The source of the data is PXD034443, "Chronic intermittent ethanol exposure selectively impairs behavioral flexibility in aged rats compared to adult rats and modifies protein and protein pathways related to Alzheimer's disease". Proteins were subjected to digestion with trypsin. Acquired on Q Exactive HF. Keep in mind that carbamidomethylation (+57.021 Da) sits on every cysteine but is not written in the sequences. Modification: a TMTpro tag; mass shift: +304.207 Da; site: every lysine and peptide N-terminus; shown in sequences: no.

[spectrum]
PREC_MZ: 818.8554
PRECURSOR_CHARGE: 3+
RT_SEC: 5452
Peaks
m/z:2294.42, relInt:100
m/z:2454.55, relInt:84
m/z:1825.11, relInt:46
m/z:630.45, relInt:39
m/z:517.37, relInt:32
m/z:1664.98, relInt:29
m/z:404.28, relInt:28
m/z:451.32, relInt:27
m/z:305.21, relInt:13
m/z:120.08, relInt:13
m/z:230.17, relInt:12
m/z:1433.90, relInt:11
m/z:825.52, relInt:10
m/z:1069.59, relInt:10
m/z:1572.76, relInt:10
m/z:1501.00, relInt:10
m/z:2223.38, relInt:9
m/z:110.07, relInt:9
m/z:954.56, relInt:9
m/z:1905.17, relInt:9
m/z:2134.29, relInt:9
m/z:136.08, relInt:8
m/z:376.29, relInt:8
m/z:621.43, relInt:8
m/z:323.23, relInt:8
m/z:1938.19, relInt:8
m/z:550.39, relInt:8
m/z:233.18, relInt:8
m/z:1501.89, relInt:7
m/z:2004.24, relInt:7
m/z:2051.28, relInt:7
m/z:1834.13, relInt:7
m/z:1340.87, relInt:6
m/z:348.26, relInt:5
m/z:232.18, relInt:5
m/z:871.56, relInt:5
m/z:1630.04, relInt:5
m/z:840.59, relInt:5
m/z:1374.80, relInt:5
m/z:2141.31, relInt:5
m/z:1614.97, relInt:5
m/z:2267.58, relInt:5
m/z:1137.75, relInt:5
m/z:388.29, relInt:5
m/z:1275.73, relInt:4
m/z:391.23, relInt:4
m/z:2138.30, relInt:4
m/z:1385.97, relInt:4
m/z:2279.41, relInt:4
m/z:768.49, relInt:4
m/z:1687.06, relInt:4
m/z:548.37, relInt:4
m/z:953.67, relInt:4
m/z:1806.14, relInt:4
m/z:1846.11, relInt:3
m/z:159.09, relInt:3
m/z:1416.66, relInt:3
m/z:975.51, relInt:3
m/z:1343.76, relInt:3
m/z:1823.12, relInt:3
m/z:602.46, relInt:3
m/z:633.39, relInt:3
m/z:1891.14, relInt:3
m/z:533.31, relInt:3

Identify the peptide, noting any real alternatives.
VIIPLLKDEGFAVK (99%)

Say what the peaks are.
120.08 (imm. F) | 305.21 (intact tag) | 376.29 (a1) | 404.28 (b1) | 451.32 (y1) | 517.37 (b2) | 550.39 (y2) | 602.46 (a3) | 621.43 (y3) | 630.45 (b3) | 768.49 (y4) | 825.52 (y5) | 840.59 (b5) | 871.56 (PLLKD internal) | 953.67 (b6) | 954.56 (y6) | 1069.59 (y7) | 1385.97 (b7) | 1501.00 (b8) | 1501.89 (y8) | 1614.97 (y9) | 1630.04 (b9) | 1687.06 (b10) | 1806.14 (a11) | 1825.11 (y11) | 1834.13 (b11) | 1905.17 (b12) | 1938.19 (y12) | 2004.24 (b13) | 2051.28 (y13) | 2454.55 (p)

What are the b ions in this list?
b1, b2, b3, b5, b6, b7, b8, b9, b10, b11, b12 and b13.

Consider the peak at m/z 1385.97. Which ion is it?
m/z 1385.97 is due to b7, that is, the first 7 residues (VIIPLLK), charge 1+.